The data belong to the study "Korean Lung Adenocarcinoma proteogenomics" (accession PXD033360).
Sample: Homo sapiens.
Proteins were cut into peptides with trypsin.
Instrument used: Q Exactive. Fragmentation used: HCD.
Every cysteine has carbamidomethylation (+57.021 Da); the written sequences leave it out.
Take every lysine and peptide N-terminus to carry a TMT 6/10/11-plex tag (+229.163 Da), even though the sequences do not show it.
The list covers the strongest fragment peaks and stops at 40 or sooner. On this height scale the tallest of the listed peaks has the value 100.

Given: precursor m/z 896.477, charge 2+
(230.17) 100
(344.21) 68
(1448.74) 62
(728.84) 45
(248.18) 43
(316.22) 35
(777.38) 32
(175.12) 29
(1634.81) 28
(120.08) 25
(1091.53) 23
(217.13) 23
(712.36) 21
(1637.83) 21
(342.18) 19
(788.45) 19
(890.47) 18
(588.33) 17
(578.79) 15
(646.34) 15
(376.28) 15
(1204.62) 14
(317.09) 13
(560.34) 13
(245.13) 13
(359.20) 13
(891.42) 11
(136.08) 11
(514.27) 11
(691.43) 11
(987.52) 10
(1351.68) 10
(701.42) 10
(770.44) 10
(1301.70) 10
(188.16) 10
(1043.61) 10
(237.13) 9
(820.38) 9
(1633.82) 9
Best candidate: NPFLSLAACVMPSR (confidence 99%)
Formula: C76[13C]4H131N20[15N]O21S2
Calculated mass: 1790.9374 Da
Intensity explained: 58%
Bonds covered: 10 of 13
Source protein: Stalled ribosome sensor GCN1 (GCN1, Q92616)
Protein positions: 899-912
Precursor neutral mass: 1790.939 Da
Order not shown by the fragments: C9-M11, P12-S13
Assigned peaks:
(230.17) 100 <whole tag>
(344.21) 68 <b1>
(1448.74) 62 <y13>
(728.84) 45 <none>
(248.18) 43 <none>
(316.22) 35 <a1>
(777.38) 32 <none>
(175.12) 29 <y1>
(1634.81) 28 <none>
(120.08) 25 <Imm-F>
(1091.53) 23 <y10>
(217.13) 23 <none>
(712.36) 21 <none>
(1637.83) 21 <none>
(342.18) 19 <y3-NH3>
(788.45) 19 <b5>
(890.47) 18 <none>
(588.33) 17 <b3>
(578.79) 15 <none>
(646.34) 15 <none>
(376.28) 15 <none>
(1204.62) 14 <y11>
(317.09) 13 <none>
(560.34) 13 <a3>
(245.13) 13 <y2-NH3>
(359.20) 13 <y3>
(891.42) 11 <y8>
(136.08) 11 <none>
(514.27) 11 <none>
(691.43) 11 <none>
(987.52) 10 <none>
(1351.68) 10 <y12>
(701.42) 10 <b4>
(770.44) 10 <b5-H2O>
(1301.70) 10 <none>
(188.16) 10 <none>
(1043.61) 10 <b8>
(237.13) 9 <none>
(820.38) 9 <y7>
(1633.82) 9 <none>